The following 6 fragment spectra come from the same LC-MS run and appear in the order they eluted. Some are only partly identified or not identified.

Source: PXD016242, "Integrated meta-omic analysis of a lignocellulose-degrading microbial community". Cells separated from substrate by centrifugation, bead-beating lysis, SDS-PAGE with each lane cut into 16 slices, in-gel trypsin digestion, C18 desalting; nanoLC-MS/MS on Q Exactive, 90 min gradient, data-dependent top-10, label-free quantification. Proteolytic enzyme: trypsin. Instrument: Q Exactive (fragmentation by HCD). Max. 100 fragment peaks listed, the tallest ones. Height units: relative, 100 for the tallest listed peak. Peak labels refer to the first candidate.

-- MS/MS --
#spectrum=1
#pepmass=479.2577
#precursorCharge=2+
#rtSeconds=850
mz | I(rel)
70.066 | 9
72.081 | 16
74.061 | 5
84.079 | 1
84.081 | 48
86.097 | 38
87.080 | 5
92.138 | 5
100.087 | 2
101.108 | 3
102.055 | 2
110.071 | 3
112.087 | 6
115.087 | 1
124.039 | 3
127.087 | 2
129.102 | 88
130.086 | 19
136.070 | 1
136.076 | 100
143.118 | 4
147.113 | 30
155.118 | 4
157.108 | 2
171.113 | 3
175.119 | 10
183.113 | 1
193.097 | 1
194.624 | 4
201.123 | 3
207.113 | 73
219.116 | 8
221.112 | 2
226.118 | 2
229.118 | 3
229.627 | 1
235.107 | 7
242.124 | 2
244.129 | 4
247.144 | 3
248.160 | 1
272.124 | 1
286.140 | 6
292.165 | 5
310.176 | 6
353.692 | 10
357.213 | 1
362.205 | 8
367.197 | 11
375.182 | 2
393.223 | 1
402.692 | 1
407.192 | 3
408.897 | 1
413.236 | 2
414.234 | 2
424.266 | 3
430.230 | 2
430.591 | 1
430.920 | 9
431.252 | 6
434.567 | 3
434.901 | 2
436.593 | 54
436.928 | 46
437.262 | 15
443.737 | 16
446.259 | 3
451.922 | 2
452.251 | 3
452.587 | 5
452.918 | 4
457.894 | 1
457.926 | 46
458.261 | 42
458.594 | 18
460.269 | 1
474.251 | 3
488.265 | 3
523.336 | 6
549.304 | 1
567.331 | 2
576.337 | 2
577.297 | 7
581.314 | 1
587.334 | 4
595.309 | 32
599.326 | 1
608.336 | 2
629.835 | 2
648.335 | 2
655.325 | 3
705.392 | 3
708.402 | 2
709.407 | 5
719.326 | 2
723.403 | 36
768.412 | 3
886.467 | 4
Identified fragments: -
Suggested sequence: unknown

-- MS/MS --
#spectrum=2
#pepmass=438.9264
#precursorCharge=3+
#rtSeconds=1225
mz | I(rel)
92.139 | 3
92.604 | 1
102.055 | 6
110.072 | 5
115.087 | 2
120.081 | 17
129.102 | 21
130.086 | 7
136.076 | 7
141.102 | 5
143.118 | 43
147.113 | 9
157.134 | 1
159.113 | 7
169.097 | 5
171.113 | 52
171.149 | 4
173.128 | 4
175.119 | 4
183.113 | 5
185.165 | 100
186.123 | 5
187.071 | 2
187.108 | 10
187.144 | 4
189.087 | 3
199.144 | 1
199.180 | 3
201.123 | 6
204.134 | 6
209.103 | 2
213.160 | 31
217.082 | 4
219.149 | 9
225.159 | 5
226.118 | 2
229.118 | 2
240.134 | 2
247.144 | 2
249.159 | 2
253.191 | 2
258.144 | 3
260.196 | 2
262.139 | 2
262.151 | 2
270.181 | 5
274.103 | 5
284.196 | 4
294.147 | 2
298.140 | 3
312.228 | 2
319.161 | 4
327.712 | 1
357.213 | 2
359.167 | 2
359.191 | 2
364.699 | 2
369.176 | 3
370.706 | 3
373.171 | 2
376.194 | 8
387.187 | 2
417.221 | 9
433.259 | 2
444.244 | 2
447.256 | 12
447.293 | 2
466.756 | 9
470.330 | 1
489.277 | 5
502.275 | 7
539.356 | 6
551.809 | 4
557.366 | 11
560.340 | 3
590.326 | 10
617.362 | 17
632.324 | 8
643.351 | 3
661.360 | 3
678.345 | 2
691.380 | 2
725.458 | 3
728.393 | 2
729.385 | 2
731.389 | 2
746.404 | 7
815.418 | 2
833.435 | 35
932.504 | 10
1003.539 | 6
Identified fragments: 185.17 -> a2 | 171.11 -> int. VA | 143.12 -> int. VA-CO | 833.44 -> y7 | 213.16 -> b2 | 129.10 -> y1-H2O | 617.36 -> y5 | 447.26 -> y3 | 932.50 -> y8 | 187.11 -> int. VS | 466.76 -> y8(2+) | 417.22 -> y7(2+) | 147.11 -> y1 | 130.09 -> y1-NH3 | 502.28 -> y9(2+) | 159.11 -> int. VS-CO | 746.40 -> y6 | 102.06 -> imm(E) | 1003.54 -> y9 | 270.18 -> int. VAV | 169.10 -> int. VS-H2O | 274.10 -> int. SEG | 217.08 -> int. SE | 551.81 -> y10(2+) | 284.20 -> int. IVA | 258.14 -> int. AVS | 560.34 -> y4 | 189.09 -> int. SE-CO | 387.19 -> int. AVSE | 312.23 -> b3 | 815.42 -> y7-H2O | 262.14 -> y2 | 187.07 -> int. EG | 357.21 -> int. VAVS | 373.17 -> int. VSEG | 728.39 -> y6-H2O | 364.70 -> y6-H2O(2+) | 240.13 -> int. AVS-H2O
Suggested sequence: VIVAVSEGIK[Carbamidomethyl]DK - 0.65; else VIVAVSEGIKD[Carbamidomethyl]K - 0.10; else another sequence or form - 0.25
Localization is not certain.

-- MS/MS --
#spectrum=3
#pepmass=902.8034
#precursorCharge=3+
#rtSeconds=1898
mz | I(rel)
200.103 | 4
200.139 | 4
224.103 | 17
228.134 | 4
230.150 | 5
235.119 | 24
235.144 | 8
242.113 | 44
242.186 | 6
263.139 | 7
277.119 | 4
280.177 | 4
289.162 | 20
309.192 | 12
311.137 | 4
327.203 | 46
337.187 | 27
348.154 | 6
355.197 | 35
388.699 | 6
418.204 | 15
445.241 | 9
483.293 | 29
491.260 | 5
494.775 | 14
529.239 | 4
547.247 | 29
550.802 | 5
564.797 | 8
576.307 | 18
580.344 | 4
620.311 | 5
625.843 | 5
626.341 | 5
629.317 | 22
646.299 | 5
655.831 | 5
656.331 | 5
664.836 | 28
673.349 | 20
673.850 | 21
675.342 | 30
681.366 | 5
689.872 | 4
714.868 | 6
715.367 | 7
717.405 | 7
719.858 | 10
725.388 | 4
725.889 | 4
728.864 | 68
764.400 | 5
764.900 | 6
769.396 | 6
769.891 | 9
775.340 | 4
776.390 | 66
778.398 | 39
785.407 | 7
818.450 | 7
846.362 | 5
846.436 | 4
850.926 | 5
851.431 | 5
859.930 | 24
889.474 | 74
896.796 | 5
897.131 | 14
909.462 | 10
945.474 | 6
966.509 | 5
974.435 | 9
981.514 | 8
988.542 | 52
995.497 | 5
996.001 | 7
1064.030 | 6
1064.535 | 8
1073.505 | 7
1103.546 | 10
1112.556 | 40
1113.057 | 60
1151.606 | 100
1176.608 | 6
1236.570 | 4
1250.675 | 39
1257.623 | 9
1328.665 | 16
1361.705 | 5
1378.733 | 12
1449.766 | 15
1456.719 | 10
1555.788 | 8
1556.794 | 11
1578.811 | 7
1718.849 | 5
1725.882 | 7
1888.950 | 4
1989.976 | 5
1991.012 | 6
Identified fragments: 1151.61 -> y10 | 889.47 -> y8 | 728.86 -> b13(2+) | 776.39 -> y7 | 1113.06 -> y19(2+) isotope | 988.54 -> y9 | 327.20 -> a4 | 242.11 -> b3 | 1112.56 -> y19(2+) | 1250.68 -> y11 | 778.40 -> b14(2+) | 355.20 -> b4 | 675.34 -> y6 | 483.29 -> b5 | 547.25 -> y5 | 664.84 -> b12(2+) | 337.19 -> b4-H2O | 235.12 -> int. PH | 859.93 -> b15(2+) | 629.32 -> b11(2+) | 289.16 -> y3 | 576.31 -> y10(2+) | 224.10 -> b3-H2O | 1328.67 -> b12 | 418.20 -> y4 | 1449.77 -> y13 | 897.13 -> precursor-NH3(3+) | 494.78 -> y9(2+) | 1378.73 -> y12 | 1556.79 -> b14 isotope | 909.46 -> b16(2+) | 1456.72 -> b13 | 1103.55 -> y19-H2O(2+) | 719.86 -> b13-H2O(2+) | 445.24 -> y8(2+) | 1257.62 -> b11 | 769.89 -> b14-NH3(2+) | 1064.54 -> y18(2+) isotope | 1555.79 -> b14 | 564.80 -> b10(2+) | 981.51 -> b9 | 235.14 -> int. VY-CO | 996.00 -> y17(2+) isotope | 263.14 -> int. VY | 1578.81 -> y14 | 717.41 -> b7 | 818.45 -> b8 | 1725.88 -> y15 | 1176.61 -> y20(2+) | 1064.03 -> y18(2+) | 242.19 -> int. IK | 348.15 -> int. FEA | 388.70 -> y7(2+) | 769.40 -> b14-H2O(2+) | 491.26 -> b9(2+) | 851.43 -> b15-H2O(2+) isotope | 995.50 -> y17(2+) | 656.33 -> b12-H2O(2+) isotope | 1718.85 -> b15 | 1989.98 -> y17 | 655.83 -> b12-H2O(2+) | 896.80 -> precursor-H2O(3+) | 626.34 -> y11(2+) isotope | 625.84 -> y11(2+) | 230.15 -> int. TK | 620.31 -> b11-H2O(2+) | 1361.71 -> y12-NH3 | 850.93 -> b15-H2O(2+) | 646.30 -> int. PHTYF | 775.34 -> int. PHTYFE | 200.10 -> int. AQ | 725.89 -> y13(2+) isotope | 1888.95 -> y16 | 200.14 -> int. QV-CO | 689.87 -> y12(2+) | 725.39 -> y13(2+) | 277.12 -> int. FE | 580.34 -> b6 | 529.24 -> y5-H2O | 311.14 -> int. YF | 228.13 -> int. QV
Suggested sequence: PGSIKPHTYFEAQVYVLTKEEGGR - 0.99

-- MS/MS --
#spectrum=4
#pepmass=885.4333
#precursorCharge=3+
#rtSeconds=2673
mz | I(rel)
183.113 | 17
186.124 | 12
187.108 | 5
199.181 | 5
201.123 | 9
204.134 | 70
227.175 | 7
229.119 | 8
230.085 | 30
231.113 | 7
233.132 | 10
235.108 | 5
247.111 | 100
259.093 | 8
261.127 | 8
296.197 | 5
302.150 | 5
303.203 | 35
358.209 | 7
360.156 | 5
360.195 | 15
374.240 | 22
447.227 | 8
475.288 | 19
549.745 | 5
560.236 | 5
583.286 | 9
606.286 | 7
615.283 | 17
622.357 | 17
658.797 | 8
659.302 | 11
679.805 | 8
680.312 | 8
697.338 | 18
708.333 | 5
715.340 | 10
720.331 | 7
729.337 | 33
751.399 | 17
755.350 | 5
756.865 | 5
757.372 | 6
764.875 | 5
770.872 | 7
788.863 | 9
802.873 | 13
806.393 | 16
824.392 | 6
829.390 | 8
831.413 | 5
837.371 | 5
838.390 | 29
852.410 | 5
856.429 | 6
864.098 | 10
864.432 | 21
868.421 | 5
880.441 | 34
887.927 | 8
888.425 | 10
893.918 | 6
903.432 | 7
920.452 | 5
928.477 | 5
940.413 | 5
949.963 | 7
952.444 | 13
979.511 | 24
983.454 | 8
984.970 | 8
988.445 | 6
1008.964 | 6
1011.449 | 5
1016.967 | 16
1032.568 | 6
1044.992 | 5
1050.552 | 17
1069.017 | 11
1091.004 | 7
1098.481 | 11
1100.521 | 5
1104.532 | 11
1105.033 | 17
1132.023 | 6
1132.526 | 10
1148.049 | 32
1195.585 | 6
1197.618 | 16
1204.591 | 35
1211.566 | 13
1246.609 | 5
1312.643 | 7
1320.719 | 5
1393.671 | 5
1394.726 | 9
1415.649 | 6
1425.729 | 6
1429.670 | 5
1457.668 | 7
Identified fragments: 247.11 -> b2 | 204.13 -> y2 | 1204.59 -> y22(2+) | 303.20 -> y3 | 880.44 -> y8 | 729.34 -> b13(2+) | 1148.05 -> y21(2+) | 838.39 -> b15(2+) | 979.51 -> y9 | 374.24 -> y4 | 864.43 -> precursor-CH4SO(3+) isotope | 475.29 -> y5 | 1105.03 -> y20(2+) isotope | 1050.55 -> y10 | 751.40 -> y7 | 183.11 -> b2-CH4SO | 615.28 -> b11(2+) | 622.36 -> y6 | 1197.62 -> y11 | 1016.97 -> b18(2+) | 360.20 -> b3 | 802.87 -> b14(2+) | 952.44 -> b17(2+) | 186.12 -> y2-H2O | 1069.02 -> y19(2+) | 1104.53 -> y20(2+) | 1132.53 -> b20-H2O(2+) isotope | 888.43 -> b16(2+) isotope | 233.13 -> int. M[Oxidation]I-CO | 864.10 -> precursor-CH4SO(3+) | 201.12 -> int. IS | 229.12 -> int. DL | 261.13 -> int. M[Oxidation]I | 829.39 -> b15-H2O(2+) | 887.93 -> b16(2+) | 447.23 -> b4 | 259.09 -> int. EQ[Deamidated] | 949.96 -> y17(2+) | 1312.64 -> y12 | 1457.67 -> b13 | 720.33 -> b13-H2O(2+) | 1195.59 -> y22-H2O(2+) | 1132.02 -> b20-H2O(2+) | 1425.73 -> y13 | 852.41 -> y23(3+) | 187.11 -> y2-NH3 | 296.20 -> b3-CH4SO | 1393.67 -> b13-CH4SO | 1429.67 -> a13
Suggested sequence: VM[Oxidation]ISATHSRDDLDFAVEQ[Deamidated]FTAVGK - 0.99

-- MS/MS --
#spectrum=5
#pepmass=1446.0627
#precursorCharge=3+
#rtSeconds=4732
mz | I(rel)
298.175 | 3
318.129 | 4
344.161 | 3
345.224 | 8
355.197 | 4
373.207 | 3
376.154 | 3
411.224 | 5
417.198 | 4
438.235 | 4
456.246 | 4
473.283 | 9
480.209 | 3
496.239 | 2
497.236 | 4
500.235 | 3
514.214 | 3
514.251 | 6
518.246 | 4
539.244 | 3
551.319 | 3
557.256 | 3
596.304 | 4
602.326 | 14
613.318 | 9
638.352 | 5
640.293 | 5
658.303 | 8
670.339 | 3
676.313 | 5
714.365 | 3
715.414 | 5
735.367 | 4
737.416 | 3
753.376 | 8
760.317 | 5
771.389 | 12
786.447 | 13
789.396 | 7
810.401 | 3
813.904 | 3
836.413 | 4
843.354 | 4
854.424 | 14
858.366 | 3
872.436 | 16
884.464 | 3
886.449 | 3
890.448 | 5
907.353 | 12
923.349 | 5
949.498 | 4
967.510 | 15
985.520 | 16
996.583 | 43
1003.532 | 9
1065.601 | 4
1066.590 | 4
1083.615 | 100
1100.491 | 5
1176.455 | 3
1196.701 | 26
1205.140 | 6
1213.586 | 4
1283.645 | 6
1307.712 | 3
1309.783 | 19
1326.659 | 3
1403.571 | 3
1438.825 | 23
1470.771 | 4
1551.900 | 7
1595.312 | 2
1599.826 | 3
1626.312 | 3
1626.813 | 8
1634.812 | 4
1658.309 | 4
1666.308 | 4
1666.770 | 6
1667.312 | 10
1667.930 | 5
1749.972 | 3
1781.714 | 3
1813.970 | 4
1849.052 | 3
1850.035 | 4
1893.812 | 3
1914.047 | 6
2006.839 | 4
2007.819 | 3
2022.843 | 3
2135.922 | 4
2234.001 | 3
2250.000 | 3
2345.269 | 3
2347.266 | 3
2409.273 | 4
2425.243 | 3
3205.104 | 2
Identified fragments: 872.44 -> b16(2+) | 1626.81 -> b15-H2O | 1283.65 -> b12 | 514.25 -> b5 | 638.35 -> y5 | 411.22 -> y3 | 1065.60 -> y9 | 1470.77 -> y12 | 1626.31 -> b31-H2O(2+) | 813.90 -> b15-H2O(2+) | 1307.71 -> y11 | 737.42 -> y6 | 1599.83 -> y13 | 496.24 -> b5-H2O
Suggested sequence: EAIEAAQLKDVDPYTVGVVFASGM[Oxidation]GGLEYLESQIVNLYTK isolated at M+2 - 0.90

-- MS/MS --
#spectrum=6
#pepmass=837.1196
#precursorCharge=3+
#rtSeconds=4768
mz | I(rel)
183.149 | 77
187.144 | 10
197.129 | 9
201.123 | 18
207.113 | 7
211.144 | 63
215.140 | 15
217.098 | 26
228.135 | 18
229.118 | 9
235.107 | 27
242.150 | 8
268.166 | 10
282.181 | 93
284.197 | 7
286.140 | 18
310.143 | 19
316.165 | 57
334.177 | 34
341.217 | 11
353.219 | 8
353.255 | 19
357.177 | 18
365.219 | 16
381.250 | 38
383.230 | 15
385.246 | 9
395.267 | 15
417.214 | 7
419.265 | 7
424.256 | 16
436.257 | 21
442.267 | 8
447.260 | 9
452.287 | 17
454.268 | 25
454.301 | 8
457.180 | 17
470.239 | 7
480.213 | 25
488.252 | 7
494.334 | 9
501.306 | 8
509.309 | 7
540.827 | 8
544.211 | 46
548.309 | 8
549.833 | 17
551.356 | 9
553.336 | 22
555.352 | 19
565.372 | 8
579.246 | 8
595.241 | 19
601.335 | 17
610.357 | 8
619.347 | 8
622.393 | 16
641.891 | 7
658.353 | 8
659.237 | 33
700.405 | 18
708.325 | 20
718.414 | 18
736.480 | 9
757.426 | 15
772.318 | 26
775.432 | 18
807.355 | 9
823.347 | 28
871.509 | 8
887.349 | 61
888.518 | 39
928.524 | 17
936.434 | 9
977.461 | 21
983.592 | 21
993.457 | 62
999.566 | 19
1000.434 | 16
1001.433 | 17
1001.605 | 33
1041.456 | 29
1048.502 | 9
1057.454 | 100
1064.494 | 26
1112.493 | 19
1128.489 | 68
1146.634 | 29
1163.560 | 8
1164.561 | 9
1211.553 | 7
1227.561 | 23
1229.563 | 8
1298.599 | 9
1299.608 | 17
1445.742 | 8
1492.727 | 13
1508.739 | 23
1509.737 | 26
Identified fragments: 1057.45 -> y9 | 282.18 -> int. PIA | 1128.49 -> y10 | 993.46 -> y9-CH4SO | 887.35 -> y7 | 316.17 -> b3-H2O | 544.21 -> y4 | 888.52 -> b9 | 381.25 -> int. GLLP | 334.18 -> b3 | 659.24 -> y5 | 1001.61 -> b10 | 823.35 -> y7-CH4SO | 235.11 -> b2 | 772.32 -> y6 | 1064.49 -> y10-CH4SO | 1509.74 -> y14 isotope | 217.10 -> b2-H2O | 480.21 -> y4-CH4SO | 1227.56 -> y11 | 1508.74 -> y14 | 983.59 -> b10-H2O | 708.33 -> y6-CH4SO | 310.14 -> y2 | 595.24 -> y5-CH4SO | 718.41 -> b7 | 700.41 -> b7-H2O | 286.14 -> int. GID | 775.43 -> b8 | 228.14 -> int. AVG | 357.18 -> int. AGID | 601.34 -> b6-H2O | 1001.43 -> y8 isotope | 452.29 -> int. PIAVA | 457.18 -> y3 | 1000.43 -> y8 | 757.43 -> b8-H2O | 395.27 -> int. LPIA | 341.22 -> int. AVGL | 385.25 -> int. VLTA | 1298.60 -> y12 | 936.43 -> y8-CH4SO | 1164.56 -> y11-CH4SO isotope | 447.26 -> b4 | 548.31 -> b5 | 242.15 -> int. AVA | 1163.56 -> y11-CH4SO | 619.35 -> b6 | 284.20 -> int. GLL | 509.31 -> int. PIAVAG | 207.11 -> a2 | 419.27 -> a4
Suggested sequence: FSVLTAVGLLPIAVAGIDIDSM[Oxidation]M[Dioxidation]K - 0.90